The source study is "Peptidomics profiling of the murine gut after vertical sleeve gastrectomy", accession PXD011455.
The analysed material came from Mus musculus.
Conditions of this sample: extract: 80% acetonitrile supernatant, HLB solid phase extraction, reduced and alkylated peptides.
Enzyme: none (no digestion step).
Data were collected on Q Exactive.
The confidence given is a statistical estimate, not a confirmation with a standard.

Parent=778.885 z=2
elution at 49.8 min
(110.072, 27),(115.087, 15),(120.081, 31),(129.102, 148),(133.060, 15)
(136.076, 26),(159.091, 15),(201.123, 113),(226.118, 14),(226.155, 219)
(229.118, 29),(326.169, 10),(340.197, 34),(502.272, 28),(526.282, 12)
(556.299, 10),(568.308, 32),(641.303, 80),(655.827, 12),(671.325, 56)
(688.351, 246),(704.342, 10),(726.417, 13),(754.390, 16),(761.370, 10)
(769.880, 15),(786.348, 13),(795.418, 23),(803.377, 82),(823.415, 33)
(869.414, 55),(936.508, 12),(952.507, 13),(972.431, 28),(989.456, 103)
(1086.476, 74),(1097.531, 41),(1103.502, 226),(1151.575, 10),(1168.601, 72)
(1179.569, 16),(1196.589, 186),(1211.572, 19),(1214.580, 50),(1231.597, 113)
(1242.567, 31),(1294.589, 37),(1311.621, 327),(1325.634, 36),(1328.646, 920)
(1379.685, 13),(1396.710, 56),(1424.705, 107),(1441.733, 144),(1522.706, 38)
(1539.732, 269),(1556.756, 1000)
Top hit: DLPKNWDWRNVN
Match probability: 99%
Other possibilities: n/a
Molecular formula: C70H101N21O20; Theoretical neutral mass: 1555.7532 Da; Backbone bonds with an ion: 10 of 11; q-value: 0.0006; Source protein: Cathepsin Z (Ctsz, Q9WUU7); Protein positions: 63-74; Observed mass: 1555.755 Da; Residues whose order the peaks leave open: R9-N10
Matched peaks:
  133.060 y1
  159.091 Imm-W
  201.123 a2
  226.155 int. PK
  229.118 b2
  326.169 b3
  340.197 int. PKN
  502.272 y4
  556.299 int. WRNV
  568.308 b5
  641.303 int. PKNWD
  655.827 y10-H2O^2
  671.325 y5-NH3
  688.351 y5
  704.342 b11-NH3^2
  754.390 b6
  769.880 prec-H2O^2
  786.348 y6-NH3
  803.377 y6
  869.414 b7
  972.431 y7-NH3
  989.456 y7
  1086.476 y8-NH3
  1103.502 y8
  1231.597 y9
  1311.621 y10-NH3
  1325.634 b10
  1328.646 y10
  1396.710 a11
  1424.705 b11
  1441.733 y11
  1556.756 prec